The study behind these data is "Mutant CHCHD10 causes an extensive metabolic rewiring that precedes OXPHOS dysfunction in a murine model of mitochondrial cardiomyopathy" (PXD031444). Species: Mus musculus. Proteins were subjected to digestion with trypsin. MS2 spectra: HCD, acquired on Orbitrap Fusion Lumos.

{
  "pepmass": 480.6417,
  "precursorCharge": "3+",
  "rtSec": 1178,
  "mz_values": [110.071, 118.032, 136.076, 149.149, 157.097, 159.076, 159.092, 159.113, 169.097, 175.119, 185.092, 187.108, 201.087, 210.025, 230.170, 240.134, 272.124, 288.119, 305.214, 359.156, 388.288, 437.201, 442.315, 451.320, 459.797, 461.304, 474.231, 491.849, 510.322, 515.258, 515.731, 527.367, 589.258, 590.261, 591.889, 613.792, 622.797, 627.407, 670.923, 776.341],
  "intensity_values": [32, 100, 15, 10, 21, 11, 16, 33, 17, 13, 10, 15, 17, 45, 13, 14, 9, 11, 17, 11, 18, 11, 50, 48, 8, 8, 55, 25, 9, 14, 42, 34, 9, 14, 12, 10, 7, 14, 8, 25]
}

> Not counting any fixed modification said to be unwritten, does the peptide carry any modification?
Yes. The peptide carries the following: a TMTpro tag on K7 and a TMTpro tag on K8.

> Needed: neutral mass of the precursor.
1438.903 Da; that is (m/z − 1.00728) times 3.

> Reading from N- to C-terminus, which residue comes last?
That is lysine (K).

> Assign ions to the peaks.
y1 451.320, y2^2 442.315, y3^2 491.849, y4^2 527.367, y5^2 591.889, y6^2 627.407, y7^2 670.923, b2 187.108, b2-H2O 169.097, b3-H2O 240.134, a2 159.113, internal AEA 272.124, internal SAE 288.119, internal SAEA 359.156, whole tag 305.214

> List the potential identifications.
VSAEAVK[+304.2071]K[+304.2071], probability 99%